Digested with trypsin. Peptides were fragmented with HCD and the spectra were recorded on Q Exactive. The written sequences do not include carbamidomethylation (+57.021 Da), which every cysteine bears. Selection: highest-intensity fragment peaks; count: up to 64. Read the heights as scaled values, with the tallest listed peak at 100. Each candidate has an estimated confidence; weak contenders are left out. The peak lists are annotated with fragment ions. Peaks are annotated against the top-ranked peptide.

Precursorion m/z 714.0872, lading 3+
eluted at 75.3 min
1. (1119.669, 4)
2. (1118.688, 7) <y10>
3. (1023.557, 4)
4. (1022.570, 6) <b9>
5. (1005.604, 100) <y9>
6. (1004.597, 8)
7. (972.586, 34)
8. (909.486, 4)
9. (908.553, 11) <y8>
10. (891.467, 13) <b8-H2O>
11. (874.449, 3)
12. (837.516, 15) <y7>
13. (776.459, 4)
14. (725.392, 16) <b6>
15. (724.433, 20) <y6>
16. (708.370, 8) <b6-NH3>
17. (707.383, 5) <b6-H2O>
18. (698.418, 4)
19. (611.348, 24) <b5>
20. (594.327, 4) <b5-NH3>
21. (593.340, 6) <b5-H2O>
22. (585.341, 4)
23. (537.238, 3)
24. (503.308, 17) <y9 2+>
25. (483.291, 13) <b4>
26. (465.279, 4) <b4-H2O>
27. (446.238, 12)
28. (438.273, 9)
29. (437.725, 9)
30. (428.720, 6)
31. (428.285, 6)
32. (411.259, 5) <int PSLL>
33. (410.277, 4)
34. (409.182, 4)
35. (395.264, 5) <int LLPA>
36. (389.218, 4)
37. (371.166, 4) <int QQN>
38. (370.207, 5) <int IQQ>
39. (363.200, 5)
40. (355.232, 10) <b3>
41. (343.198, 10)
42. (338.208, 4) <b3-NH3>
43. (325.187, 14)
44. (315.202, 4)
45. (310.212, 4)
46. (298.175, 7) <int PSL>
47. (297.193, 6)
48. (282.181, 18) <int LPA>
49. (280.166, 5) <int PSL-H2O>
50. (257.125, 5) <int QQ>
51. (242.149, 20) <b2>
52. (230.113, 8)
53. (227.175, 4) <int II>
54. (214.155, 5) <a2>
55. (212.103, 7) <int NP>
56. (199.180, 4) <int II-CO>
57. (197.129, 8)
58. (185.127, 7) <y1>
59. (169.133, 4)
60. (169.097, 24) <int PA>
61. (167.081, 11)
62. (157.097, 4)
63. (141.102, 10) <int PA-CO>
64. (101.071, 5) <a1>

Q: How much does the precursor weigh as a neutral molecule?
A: In daltons, 2139.240, from (m/z − 1.00728) × 3.

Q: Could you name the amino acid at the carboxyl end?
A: R, that is, arginine.

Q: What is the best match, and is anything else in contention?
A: QIIQQNPSLLPALLQQIGR(+10)
How sure: 0.98
Also possible: -

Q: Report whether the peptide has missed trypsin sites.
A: There are none.